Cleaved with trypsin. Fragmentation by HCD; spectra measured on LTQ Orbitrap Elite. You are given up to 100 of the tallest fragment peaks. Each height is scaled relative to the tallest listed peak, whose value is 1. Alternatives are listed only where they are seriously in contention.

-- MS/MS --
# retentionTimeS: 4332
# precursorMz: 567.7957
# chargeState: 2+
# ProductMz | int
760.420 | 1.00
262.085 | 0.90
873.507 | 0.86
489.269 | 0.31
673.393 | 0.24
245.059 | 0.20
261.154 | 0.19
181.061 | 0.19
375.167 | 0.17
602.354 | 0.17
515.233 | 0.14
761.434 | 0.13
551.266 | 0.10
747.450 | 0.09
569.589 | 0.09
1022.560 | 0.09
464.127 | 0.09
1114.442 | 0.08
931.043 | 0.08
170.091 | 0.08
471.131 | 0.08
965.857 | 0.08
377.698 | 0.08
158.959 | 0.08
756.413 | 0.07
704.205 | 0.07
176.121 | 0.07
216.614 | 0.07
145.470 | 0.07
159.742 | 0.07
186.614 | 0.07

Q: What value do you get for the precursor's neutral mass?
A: 1133.577 Da [(m/z − 1.00728) × 2].

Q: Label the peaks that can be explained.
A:
| m/z | ion |
|---|---|
| 261.15 | y2 +NK |
| 489.27 | y3 +K[Succinyl] |
| 602.35 | y4 +I |
| 673.39 | y5 +A |
| 760.42 | y6 +S |
| 873.51 | y7 +L |
| 262.09 | b2 +NM[Oxidation] |
| 375.17 | b3 +L |
| 245.06 | b2-NH3 |
| 515.23 | b5-H2O |

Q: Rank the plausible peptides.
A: NM[Oxidation]LSAIK[Succinyl]NK [good, 95%]

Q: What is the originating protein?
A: Altered inheritance of mitochondria protein 41, mitochondrial (AIM41, Q12032), residues 53 to 61.